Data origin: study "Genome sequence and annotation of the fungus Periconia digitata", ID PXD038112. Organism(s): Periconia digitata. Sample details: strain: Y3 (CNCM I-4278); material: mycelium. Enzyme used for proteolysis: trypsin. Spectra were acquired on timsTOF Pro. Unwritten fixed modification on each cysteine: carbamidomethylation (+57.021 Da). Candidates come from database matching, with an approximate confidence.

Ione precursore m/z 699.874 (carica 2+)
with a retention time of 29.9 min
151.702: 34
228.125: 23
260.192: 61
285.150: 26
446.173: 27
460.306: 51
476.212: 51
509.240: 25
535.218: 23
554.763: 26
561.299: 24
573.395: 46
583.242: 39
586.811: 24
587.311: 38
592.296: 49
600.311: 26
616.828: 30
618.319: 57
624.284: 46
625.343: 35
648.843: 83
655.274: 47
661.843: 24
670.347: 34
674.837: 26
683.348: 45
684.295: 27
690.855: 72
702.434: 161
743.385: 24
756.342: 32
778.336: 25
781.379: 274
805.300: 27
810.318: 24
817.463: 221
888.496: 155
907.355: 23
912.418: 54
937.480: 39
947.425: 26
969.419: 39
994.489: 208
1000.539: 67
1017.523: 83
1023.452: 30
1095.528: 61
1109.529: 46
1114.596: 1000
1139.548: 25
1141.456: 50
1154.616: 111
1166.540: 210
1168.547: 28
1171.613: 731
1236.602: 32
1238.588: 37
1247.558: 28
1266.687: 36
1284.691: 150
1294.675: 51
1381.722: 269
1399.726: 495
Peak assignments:
260.192,y2
285.150,b3
460.306,y4
573.395,y5
690.855,parent-H2O^2
702.434,y6
817.463,y7
888.496,y8
1017.523,y9
1023.452,b10-NH3
1114.596,y10
1139.548,b11
1171.613,y11
1266.687,y12-H2O
1284.691,y12
Rank 1: NLGPEADELTVIK
ID confidence: firm, 99%
Monoisotopic mass: 1397.7402 Da
Cleavages seen: 10 of 12
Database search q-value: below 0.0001
Stretches of unproven order: T10-V11, I12-K13